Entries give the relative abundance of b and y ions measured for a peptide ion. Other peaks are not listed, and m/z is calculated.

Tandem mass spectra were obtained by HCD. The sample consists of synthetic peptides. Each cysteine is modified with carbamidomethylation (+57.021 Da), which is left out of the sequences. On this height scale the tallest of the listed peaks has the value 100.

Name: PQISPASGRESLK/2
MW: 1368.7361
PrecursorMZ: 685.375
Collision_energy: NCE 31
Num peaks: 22
147.113 5 y1
226.119 100 b2
260.197 1 y2
339.203 28 b3
347.229 3 y3
426.235 23 b4
472.762 5 y9++
516.278 3 y10++
555.781 2 b11++
572.820 6 y11++
612.323 4 b12++
636.849 11 y12++
689.394 5 y6
776.426 5 y7
847.463 4 y8
944.516 77 y9
1023.522 1 b10
1031.548 67 y10
1110.554 2 b11
1144.632 62 y11
1223.638 2 b12
1272.691 4 y12

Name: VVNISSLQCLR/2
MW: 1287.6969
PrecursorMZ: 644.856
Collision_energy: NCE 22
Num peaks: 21
175.119 7 y1
199.144 23 b2
288.203 3 y2
313.187 47 b3
426.271 24 b4
448.234 12 y3
488.766 1 y8++
513.303 9 b5
545.787 26 y9++
576.292 20 y4
595.322 6 y10++
600.335 3 b6
689.376 12 y5
713.419 4 b7
776.408 31 y6
841.478 3 b8
863.440 100 y7
976.524 16 y8
1001.508 1 b9
1090.567 40 y9
1114.593 2 b10

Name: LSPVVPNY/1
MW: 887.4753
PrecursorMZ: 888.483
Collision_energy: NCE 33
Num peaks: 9
201.123 3 b2
296.124 20 y2
298.176 6 b3
393.177 100 y3
397.245 32 b4
492.245 13 y4
496.313 15 b5
688.366 5 y6
775.398 5 y7

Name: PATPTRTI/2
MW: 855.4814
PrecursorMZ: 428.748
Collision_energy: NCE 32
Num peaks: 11
169.097 60 b2
233.150 1 y2
270.145 19 b3
294.179 14 y5++
344.703 3 y6++
363.201 3 b7++
389.251 2 y3
490.298 10 y4
587.351 100 y5
688.399 63 y6
759.436 64 y7

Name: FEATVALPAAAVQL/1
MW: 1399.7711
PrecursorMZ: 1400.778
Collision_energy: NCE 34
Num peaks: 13
132.102 3 y1
260.160 30 y2
277.118 89 b2
348.155 100 b3
359.229 14 y3
449.203 29 b4
501.303 5 y5
548.271 23 b5
619.309 39 b6
669.393 93 y7
732.393 15 b7
782.477 14 y8
971.520 4 b10

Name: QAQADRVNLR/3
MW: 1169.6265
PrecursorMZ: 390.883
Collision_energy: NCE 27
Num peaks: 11
175.119 10 y1
200.103 10 b2
288.203 5 y2
329.211 34 y5++
386.725 31 y6++
402.246 11 y3
422.243 100 y7++
486.273 74 y8++
498.765 2 b9++
501.314 8 y4
521.791 31 y9++

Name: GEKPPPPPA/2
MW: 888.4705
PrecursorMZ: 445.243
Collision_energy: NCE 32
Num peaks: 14
187.071 11 b2
187.108 100 y2
255.140 46 b5++
284.160 69 y3
303.666 71 b6++
315.166 2 b3
352.192 18 b7++
381.213 31 y4
412.219 32 b4
478.266 18 y5
509.272 88 b5
575.319 17 y6
606.325 29 b6
703.414 20 y7

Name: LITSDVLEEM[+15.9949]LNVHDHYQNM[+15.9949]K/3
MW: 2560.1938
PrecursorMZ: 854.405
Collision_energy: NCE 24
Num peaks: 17
147.113 6 y1
227.175 36 b2
328.223 11 b3
415.255 1 b4
530.282 6 b5
629.350 10 b6
651.288 3 y10++
742.435 3 b7
805.908 3 b14++
845.869 12 y13++
910.391 22 y14++
966.933 40 y15++
1016.467 15 y16++
1073.980 14 y17++
1117.496 24 y18++
1168.020 100 y19++
1224.562 4 y20++

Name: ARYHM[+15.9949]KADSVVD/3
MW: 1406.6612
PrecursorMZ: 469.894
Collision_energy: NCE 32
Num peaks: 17
134.045 63 y1
228.146 10 b2
233.113 31 y2
264.638 5 b4++
338.155 3 b5++
391.209 8 b3
402.203 11 b6++
437.721 11 b7++
495.235 39 b8++
528.268 52 b4
538.751 62 b9++
588.285 100 b10++
637.819 4 b11++
675.303 23 b5
803.398 6 b6
874.435 5 b7
989.462 11 b8

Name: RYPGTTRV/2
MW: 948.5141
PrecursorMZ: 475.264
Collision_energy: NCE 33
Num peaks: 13
118.086 8 y1
274.187 4 y2
315.682 18 y6++
320.172 34 b2
375.235 5 y3
416.725 44 b7++
417.224 100 b3
474.246 15 b4
533.304 10 y5
575.294 22 b5
630.357 98 y6
676.341 28 b6
793.420 57 y7

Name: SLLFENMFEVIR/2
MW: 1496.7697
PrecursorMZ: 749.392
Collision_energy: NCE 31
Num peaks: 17
175.119 17 y1
201.123 96 b2
288.203 14 y2
314.207 49 b3
387.271 15 y3
461.276 5 b4
516.314 17 y4
590.318 1 b5
592.792 4 y9++
649.334 3 y10++
663.382 46 y5
794.423 26 y6
835.402 1 b7
908.466 65 y7
1037.508 88 y8
1184.577 100 y9
1297.661 31 y10